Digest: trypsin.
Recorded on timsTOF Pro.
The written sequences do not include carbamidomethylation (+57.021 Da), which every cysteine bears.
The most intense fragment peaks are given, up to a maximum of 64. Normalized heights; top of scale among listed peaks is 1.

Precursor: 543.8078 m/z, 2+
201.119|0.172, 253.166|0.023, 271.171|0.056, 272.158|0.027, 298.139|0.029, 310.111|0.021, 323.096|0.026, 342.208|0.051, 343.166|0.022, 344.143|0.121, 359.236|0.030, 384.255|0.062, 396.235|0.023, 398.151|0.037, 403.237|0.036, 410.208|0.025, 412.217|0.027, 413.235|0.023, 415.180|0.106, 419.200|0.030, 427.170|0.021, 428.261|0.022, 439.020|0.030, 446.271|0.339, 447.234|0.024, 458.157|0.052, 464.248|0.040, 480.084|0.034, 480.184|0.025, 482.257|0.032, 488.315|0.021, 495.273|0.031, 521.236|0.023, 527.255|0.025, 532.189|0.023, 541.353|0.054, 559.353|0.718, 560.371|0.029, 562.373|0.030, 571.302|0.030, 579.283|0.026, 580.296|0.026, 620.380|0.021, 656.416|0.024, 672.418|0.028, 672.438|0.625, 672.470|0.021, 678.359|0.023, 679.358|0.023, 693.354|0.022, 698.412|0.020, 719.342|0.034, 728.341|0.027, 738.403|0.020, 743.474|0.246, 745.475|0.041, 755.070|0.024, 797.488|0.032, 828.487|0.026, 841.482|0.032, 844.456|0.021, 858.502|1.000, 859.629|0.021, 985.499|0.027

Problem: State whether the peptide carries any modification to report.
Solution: None.

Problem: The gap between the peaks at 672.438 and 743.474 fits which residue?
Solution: The spacing of 71.036 matches alanine (A), whose residue mass is 71.037.

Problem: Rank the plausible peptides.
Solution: DLDAILSAIR
Est. probability: 99%

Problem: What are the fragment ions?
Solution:
858.502 → y8
559.353 → y5
672.438 → y6
446.271 → y4
743.474 → y7
201.119 → a2
344.143 → b3
415.180 → b4
271.171 → y2-17
342.208 → y3-17
841.482 → y8-17
359.236 → y3
272.158 → LSA internal
413.235 → LDAI internal
428.261 → y4-18

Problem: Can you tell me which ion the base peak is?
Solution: m/z 858.502 is identified as y8, representing the last 8 residues (DAILSAIR), charge 1+.

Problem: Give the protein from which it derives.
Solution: Phospholipase D4 (pld4, A0A6P6NFR3, Carassius auratus), residues 313 to 322 (other genes whose proteins hold it: 6).